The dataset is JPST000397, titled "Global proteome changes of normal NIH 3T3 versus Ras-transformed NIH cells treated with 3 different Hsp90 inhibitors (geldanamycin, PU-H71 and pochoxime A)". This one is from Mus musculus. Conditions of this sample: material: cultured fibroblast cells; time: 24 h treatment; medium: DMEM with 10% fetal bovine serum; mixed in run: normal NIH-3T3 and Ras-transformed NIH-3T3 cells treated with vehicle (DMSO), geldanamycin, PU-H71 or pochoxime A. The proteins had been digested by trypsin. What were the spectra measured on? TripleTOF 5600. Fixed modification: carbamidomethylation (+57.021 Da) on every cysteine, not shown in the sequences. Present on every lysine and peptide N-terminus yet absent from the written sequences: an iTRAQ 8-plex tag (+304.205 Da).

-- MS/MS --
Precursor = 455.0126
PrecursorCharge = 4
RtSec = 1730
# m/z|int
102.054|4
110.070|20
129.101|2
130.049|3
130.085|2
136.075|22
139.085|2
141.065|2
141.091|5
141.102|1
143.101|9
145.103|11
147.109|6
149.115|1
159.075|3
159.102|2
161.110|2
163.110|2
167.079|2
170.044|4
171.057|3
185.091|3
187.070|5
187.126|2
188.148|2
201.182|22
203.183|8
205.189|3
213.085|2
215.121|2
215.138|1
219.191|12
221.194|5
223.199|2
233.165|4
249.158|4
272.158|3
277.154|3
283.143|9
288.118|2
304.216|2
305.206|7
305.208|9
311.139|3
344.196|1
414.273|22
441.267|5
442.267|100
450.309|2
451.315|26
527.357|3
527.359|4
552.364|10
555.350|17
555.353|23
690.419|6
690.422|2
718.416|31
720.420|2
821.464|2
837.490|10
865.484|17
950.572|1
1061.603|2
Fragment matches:
y1 +K	451.315
y2 +T	552.364
b1 +H	442.267
b2 +I	555.353
b3 +Y	718.416
b4 +F	865.484
y4-H2O	720.420
y5-H2O	821.464
b6-H2O	1061.603
a1	414.273
a2	527.359
a3	690.422
a4	837.490
internal-TG-H2O	141.065
internal-TG	159.075
internal-GE	187.070
internal-IT	215.138
internal-IY-CO	249.158
internal-ITG	272.158
internal-IY	277.154
internal-YF-CO	283.143
internal-TGE	288.118
internal-YF	311.139
imm. E	102.054
imm. H	110.070
imm. Y	136.075
tag ion	305.208
Possible peptides:
1. HIYFITGETK (0.99)
Mods: only the fixed ones; Formula: C71[13C]14H133N19[15N]2O22; Calculated monoisotopic mass: 1816.0344 Da; Backbone bonds with an ion: 6 of 9; Source protein: Heat shock protein HSP 90-alpha (Hsp90aa1, P07901); Location: 491-500; Organism: Mus musculus